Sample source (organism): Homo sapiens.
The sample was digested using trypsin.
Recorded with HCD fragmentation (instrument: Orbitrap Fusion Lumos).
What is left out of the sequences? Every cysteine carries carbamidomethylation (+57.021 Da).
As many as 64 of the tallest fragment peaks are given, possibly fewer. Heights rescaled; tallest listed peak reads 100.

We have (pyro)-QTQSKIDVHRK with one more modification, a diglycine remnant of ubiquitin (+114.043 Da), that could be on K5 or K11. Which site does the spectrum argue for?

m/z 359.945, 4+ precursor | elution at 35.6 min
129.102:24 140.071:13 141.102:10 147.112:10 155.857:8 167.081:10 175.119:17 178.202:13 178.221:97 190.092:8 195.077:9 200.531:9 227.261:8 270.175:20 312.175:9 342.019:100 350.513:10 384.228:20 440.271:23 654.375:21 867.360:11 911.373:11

The modification is located at K5, i.e. (pyro)-QTQSK(gg)IDVHRK. y4++ at 270.175, y6++ at 384.228 and y3+ at 440.271 can be matched with the modification on K5, but not with it on K11.

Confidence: very high
Ion assignments: 147.112 (y1+), 440.271 (y3+), 270.175 (y4++), 384.228 (y6++), 129.102 (y1-H2O+), 195.077 (b2-H2O+)